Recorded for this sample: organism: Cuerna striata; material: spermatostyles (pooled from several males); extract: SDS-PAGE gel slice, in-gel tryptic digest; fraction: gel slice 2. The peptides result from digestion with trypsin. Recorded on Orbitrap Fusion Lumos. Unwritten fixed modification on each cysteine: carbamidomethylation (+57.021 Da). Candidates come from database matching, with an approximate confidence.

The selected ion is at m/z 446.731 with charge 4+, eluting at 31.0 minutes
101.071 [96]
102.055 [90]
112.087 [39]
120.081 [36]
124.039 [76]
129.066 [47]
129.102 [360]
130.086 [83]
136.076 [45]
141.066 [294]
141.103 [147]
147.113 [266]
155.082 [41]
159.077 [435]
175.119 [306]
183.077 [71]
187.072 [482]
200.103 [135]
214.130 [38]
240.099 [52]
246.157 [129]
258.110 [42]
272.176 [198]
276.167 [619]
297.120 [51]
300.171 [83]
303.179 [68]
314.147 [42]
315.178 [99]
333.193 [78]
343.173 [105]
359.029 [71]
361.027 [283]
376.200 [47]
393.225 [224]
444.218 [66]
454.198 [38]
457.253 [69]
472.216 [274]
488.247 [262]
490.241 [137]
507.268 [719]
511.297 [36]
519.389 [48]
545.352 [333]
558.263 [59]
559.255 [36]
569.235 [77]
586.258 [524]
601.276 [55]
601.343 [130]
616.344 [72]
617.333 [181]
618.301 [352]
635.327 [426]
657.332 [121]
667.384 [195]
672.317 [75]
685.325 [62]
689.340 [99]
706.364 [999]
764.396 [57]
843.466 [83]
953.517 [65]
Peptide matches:
1. RGEENVQQGDLKPGTR (prob. 0.99)
Monoisotopic mass: 1782.8973 Da
Intensity explained: 25%
Cleavages seen: 8 of 15
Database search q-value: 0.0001
Order not fixed by the main ion series: R1-G2, G9-G14
Peak identities: 101.07 imm Q | 102.06 imm E | 112.09 imm R-NH3 | 175.12 y1 | 214.13 b2 | 276.17 y2 | 314.15 int. QQG | 315.18 a3 | 343.17 b3 | 444.22 a4 | 472.22 b4 | 558.26 a5 | 569.24 b5-NH3 | 586.26 b5 | 657.33 a6 | 685.33 b6 | 843.47 y8 | 953.52 y9-H2O
Probably mixed in: GEAQNFAR (2+, m/z 446.72): 187.07 b2 | 246.16 y2 | 258.11 b3 | 393.23 y3 | 507.27 y4 | 635.33 y5 | 706.36 y6